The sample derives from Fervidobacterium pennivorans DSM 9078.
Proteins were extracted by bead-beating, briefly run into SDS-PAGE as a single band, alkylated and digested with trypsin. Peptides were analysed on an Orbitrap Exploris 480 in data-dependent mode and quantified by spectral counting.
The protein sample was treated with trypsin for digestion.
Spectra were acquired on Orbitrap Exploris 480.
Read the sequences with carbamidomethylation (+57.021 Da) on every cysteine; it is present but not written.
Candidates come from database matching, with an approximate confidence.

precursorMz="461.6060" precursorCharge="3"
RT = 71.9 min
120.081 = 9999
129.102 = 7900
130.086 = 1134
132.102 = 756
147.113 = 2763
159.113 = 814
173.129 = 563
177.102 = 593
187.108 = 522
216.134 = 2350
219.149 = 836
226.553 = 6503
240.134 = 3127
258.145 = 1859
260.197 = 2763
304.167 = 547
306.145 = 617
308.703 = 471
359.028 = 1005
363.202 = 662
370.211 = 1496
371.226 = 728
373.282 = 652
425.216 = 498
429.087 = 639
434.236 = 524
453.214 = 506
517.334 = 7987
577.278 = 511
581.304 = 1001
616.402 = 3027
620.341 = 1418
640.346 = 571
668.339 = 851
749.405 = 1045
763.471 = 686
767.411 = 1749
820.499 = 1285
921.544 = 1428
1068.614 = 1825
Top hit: VSKFTGFVGSLLK
Posterior probability: 0.99
Chemical formula: C66H107N15O17 | Share of listed intensity explained: 77% | Bond coverage: 10 of 12 | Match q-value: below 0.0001 | Organism: Fervidobacterium pennivorans | Precursor neutral mass: 1381.796 Da
Interpreted peaks:
120.081 = 9999 <F immonium>
129.102 = 7900 <y_1-H2O>
130.086 = 1134 <y_1-NH3>
132.102 = 756 <?>
147.113 = 2763 <y_1>
159.113 = 814 <a_2>
173.129 = 563 <?>
177.102 = 593 <?>
187.108 = 522 <b_2>
216.134 = 2350 <SK internal>
219.149 = 836 <?>
226.553 = 6503 <?>
240.134 = 3127 <GSL-H2O internal>
258.145 = 1859 <GSL internal>
260.197 = 2763 <y_2>
304.167 = 547 <GFV internal>
306.145 = 617 <FTG internal>
308.703 = 471 <y_6²⁺>
359.028 = 1005 <?>
363.202 = 662 <SKF internal>
370.211 = 1496 <?>
371.226 = 728 <?>
373.282 = 652 <y_3>
425.216 = 498 <?>
429.087 = 639 <?>
434.236 = 524 <?>
453.214 = 506 <FTGF internal>
517.334 = 7987 <y_5>
577.278 = 511 <?>
581.304 = 1001 <?>
616.402 = 3027 <y_6>
620.341 = 1418 <b_6>
640.346 = 571 <?>
668.339 = 851 <?>
749.405 = 1045 <b_7-H2O>
763.471 = 686 <y_7>
767.411 = 1749 <b_7>
820.499 = 1285 <y_8>
921.544 = 1428 <y_9>
1068.614 = 1825 <y_10>